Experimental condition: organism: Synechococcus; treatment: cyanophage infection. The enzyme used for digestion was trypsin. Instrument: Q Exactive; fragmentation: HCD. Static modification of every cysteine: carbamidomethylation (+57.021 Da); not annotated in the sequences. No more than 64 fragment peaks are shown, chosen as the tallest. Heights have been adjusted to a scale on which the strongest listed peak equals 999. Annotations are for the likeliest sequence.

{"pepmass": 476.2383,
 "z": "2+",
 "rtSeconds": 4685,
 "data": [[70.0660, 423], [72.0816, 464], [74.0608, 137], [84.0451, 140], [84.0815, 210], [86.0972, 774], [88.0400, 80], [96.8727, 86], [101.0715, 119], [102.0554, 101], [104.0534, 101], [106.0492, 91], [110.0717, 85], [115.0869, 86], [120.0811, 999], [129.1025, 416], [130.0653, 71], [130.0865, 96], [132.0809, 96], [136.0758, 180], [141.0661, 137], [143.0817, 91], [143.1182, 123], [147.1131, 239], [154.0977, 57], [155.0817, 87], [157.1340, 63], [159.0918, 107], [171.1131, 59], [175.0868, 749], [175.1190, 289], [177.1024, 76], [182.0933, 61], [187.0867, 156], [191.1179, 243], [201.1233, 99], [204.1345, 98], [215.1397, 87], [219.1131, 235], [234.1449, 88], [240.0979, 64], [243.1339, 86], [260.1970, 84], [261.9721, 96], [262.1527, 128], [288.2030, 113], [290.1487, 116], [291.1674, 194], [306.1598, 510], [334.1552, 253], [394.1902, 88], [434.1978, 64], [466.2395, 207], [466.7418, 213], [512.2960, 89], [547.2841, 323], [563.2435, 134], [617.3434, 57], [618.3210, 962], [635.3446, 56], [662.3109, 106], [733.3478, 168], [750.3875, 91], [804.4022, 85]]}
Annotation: y1 = 147.1131, y2 = 234.1449, y6 = 547.2841, y7 = 618.3210, y8 = 804.4022, b2 = 334.1552, y1-H2O = 129.1025, y1-NH3 = 130.0865, y8-NH3++ = 394.1902, a2 = 306.1598, imm(K-NH3) = 84.0815, imm(F) = 120.0811, imm(W) = 159.0918
Suggested sequence: FWAAGNASK, very high, 99%
Modified residues: none | Molecular formula: C44H62N12O12 | Calculated mass: 950.4610 Da | Precursor mass error: +1.1 ppm | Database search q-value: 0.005 | Observed mass: 950.462 Da | Order not shown by the fragments: A4-A7